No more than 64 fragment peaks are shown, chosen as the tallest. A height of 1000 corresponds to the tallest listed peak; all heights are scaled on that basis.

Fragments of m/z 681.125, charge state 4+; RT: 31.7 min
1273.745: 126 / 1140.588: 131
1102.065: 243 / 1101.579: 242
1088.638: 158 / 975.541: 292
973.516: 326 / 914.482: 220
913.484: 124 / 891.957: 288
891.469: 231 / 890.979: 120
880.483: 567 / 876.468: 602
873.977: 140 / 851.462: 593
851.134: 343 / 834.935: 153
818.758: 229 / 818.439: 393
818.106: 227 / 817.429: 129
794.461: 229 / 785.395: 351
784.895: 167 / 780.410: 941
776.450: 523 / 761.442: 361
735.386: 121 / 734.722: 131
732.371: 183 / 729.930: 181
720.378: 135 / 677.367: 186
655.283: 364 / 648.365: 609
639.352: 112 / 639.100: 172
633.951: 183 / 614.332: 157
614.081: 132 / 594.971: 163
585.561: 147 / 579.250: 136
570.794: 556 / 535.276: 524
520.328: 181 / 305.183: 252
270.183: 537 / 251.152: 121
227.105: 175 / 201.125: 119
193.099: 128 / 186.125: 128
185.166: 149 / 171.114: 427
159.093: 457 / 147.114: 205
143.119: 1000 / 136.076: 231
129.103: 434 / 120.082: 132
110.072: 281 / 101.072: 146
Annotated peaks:
101.07: imm(Q)
110.07: imm(H)
129.10: y1-H2O+
143.12: a2+
147.11: y1+
159.09: imm(W)
171.11: b2+
186.13: internal GK
201.13: y2-NH3+
251.15: internal IH
270.18: b3+
305.18: y3+
520.33: b5+
535.28: y5+
648.37: y6+
729.93: y14++
734.72: y21+++
761.44: y7+
776.45: b8+
780.41: y22+++
794.46: y15++
817.43: b16++
818.11: y23+++
818.44: y23+++ isotope
851.13: y24+++
851.46: y24+++ isotope
873.98: b17++
876.47: y8+
880.48: y17++
973.52: y18++
975.54: y9+
1088.64: y10+
1101.58: y21++
1273.75: y12+
Ranked matches: {"GIVIHGAQWGDEGKGKIVDLLTESAK": 0.99}
Elemental formula: C121H197N33O38; Calculated mass: 2720.4497 Da; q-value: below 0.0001; Order not shown by the fragments: G1-I2, G6-Q8, G10-D11, G13-K14, G15-K16, T22-E23, S24-A25

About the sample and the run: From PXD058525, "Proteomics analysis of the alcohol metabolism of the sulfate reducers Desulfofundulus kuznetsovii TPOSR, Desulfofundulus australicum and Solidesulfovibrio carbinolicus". Conditions of this sample: material: cells; genotype: wild type; treatment: electron donor: methanol; dose: 20 mM; medium: sulfate basal medium with cobalt and vitamin B12; time: mid-exponential phase. Enzymatic digestion was performed using trypsin. Run on Orbitrap Exploris 480, fragmented with HCD.